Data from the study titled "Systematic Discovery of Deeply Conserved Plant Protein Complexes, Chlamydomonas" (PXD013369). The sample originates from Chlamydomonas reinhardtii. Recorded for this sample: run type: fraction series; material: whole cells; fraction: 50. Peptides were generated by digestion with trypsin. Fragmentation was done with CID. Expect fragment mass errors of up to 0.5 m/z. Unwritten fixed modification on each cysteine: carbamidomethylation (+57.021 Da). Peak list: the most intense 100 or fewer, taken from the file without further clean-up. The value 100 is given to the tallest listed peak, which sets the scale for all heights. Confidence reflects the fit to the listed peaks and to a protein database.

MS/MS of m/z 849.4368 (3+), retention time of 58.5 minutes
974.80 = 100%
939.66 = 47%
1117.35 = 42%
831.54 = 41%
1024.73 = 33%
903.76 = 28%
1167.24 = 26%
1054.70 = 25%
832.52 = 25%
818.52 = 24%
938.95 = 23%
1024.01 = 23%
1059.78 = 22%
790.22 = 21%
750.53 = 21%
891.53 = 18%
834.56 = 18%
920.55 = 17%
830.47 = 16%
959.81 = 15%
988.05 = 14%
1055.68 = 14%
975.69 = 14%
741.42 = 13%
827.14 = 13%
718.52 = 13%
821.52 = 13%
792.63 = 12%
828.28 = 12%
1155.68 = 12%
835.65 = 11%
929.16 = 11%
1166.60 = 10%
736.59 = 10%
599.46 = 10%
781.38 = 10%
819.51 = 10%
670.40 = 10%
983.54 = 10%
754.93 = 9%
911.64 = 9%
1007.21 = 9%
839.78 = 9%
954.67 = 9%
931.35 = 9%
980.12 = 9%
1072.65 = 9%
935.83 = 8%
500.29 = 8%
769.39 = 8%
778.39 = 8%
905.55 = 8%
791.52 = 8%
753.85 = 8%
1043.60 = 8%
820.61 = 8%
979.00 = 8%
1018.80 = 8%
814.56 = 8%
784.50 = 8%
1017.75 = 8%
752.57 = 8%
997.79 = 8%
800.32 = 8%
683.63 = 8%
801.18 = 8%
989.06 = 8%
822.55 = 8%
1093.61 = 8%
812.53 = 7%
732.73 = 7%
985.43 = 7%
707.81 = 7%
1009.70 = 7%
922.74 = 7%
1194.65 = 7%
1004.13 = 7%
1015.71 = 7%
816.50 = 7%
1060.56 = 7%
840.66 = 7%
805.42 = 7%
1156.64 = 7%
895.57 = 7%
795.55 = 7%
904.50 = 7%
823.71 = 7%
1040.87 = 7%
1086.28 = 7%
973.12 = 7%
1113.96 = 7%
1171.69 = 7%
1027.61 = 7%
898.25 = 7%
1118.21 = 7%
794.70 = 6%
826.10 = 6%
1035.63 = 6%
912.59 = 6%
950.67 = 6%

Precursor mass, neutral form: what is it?
The m/z less the proton mass (1.00728), all multiplied by 3, is 2545.289 Da.

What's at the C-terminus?
It is lysine (K).

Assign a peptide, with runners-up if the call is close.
{"VDVDAVAAVAEAAGITAMPTFHVYK": "99%"}

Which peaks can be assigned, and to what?
500.29 [b5], 670.40 [b7], 718.52 [y13²⁺ or b16-H2O²⁺], 741.42 [b8], 753.85 [y14²⁺ or b17-H2O²⁺], 818.52 [y15²⁺], 891.53 [y7], 903.76 [y17²⁺], 938.95 [y18²⁺], 974.80 [y19²⁺], 1024.01 [y20²⁺], 1059.78 [y21²⁺], 1117.35 [y22²⁺], 1166.60 [y23²⁺], 1194.65 [y10]

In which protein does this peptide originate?
Thioredoxin H-type (TRXH, P80028), residues 63 to 87.

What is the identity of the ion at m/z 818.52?
What appears at m/z 818.52 is y15²⁺, namely the last 15 residues (EAAGITAMPTFHVYK), charge 2+.

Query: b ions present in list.
b5, b7 and b8.